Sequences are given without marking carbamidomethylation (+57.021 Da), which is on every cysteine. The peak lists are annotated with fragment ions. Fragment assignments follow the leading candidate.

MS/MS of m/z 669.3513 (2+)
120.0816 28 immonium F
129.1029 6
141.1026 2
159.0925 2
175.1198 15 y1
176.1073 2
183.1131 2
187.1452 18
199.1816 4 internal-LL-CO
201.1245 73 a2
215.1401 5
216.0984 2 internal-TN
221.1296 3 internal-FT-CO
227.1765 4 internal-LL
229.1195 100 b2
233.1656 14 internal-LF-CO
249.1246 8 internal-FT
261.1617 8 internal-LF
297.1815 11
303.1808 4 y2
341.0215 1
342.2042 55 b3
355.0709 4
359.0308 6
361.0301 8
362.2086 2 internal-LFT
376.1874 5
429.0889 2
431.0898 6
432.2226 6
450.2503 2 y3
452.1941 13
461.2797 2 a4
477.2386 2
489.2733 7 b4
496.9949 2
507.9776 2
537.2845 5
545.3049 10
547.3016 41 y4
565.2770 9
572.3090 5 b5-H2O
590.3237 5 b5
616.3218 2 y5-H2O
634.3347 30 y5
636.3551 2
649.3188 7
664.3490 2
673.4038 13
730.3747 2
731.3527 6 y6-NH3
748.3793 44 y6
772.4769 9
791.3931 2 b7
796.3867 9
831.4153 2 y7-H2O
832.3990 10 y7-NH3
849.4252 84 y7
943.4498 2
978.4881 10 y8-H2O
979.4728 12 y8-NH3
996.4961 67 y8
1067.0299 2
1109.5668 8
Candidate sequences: {"DLLFTNSPFQR": 0.99}
Modifications: none; Protein: Protein Aster-B (GRAMD1B, Q3KR37); Protein's organism: Homo sapiens; Neutral mass: 1336.688 Da; Order taken from the database: D1-L2

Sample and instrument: In terms of species, the sample is from Homo sapiens. Acquired with HCD fragmentation.